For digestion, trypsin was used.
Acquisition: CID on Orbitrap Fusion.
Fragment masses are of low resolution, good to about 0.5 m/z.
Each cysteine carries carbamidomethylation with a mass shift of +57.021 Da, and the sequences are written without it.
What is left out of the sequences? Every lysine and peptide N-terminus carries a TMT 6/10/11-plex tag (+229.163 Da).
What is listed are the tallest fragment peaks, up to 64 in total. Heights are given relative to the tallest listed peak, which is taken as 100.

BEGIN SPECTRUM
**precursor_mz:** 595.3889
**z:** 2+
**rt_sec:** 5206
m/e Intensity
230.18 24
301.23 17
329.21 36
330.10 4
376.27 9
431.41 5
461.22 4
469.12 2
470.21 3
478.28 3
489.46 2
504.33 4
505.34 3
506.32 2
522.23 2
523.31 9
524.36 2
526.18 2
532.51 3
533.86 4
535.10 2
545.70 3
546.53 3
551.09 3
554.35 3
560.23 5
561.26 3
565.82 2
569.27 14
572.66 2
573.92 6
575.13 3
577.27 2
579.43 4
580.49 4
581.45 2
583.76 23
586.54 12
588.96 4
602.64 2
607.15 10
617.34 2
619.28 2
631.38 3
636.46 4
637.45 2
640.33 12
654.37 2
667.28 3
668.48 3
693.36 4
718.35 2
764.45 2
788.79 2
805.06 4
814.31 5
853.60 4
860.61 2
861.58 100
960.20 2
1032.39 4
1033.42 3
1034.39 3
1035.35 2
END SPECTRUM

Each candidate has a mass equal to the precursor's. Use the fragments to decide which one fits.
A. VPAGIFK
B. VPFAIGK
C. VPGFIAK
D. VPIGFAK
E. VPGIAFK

Answer: A
Counting the matched b and y ions gives 11 for A, 8 for B, 7 for C, 6 for D and 8 for E.

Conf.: confident, 99%
Fragment ions: 861.58 (y6), 329.21 (b1), 301.23 (a1), 586.54 (precursor-H2O 2+), 376.27 (y1), 523.31 (y2), 693.36 (y4), 636.46 (y3), 554.35 (b4), 524.36 (y2 13C), 764.45 (y5), 637.45 (y3 13C)